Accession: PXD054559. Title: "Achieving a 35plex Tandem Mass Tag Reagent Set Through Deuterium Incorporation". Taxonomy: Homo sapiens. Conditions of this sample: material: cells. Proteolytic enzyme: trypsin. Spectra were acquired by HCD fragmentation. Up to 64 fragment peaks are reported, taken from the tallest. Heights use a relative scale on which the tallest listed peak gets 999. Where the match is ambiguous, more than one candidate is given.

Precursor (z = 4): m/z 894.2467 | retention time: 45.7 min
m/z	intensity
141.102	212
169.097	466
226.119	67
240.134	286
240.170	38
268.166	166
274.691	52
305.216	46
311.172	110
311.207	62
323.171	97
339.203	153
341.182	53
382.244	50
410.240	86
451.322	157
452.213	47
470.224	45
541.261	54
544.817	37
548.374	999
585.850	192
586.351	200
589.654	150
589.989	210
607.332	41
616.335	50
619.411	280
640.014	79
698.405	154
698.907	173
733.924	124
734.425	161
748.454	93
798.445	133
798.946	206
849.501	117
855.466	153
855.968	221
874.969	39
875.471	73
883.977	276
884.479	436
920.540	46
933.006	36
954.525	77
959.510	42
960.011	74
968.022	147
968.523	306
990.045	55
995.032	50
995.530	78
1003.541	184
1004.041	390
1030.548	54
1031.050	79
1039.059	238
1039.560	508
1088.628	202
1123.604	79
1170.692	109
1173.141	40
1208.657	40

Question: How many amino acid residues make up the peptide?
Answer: Length: 32 residues.

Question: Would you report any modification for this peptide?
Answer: Yes. Present: a TMTpro tag on the N-terminus and a TMTpro tag on K32.

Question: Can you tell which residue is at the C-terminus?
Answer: K, lysine.

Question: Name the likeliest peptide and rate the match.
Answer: (tmtpro)-ALQRPSAAAPQAENGPAAAPAVAAPAATEAPK(tmtpro) [almost certain, 99%]

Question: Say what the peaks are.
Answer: AP-CO internal = 141.102 | AP internal = 169.097 | PQ internal = 226.119 | AAP internal = 240.134 | PAV internal = 268.166 | y2++ = 274.691 | tag ion = 305.216 | AAAP internal = 311.172 | APAV internal = 339.203 | PAAT internal = 341.182 | PAVAA internal = 410.240 | y1 = 451.322 | PAATE internal = 470.224 | PAATEA internal = 541.261 | y8++ = 544.817 | y2 = 548.374 | b9++ = 585.850 | b9++ isotope = 586.351 | y3 = 619.411 | b11++ = 698.405 | b11++ isotope = 698.907 | b12++ = 733.924 | b12++ isotope = 734.425 | y4 = 748.454 | b13++ = 798.445 | b13++ isotope = 798.946 | y5 = 849.501 | b14++ = 855.466 | b14++ isotope = 855.968 | b15-H2O++ = 874.969 | b15-NH3++ = 875.471 | b15++ = 883.977 | b15++ isotope = 884.479 | y6 = 920.540 | b17-NH3++ = 959.510 | b17-NH3++ isotope = 960.011 | b17++ = 968.022 | b17++ isotope = 968.523 | y19++ = 990.045 | b18-NH3++ = 995.032 | b18-NH3++ isotope = 995.530 | b18++ = 1003.541 | b18++ isotope = 1004.041 | b19-NH3++ = 1030.548 | b19-NH3++ isotope = 1031.050 | b19++ = 1039.059 | b19++ isotope = 1039.560 | y8 = 1088.628 | b9 = 1170.692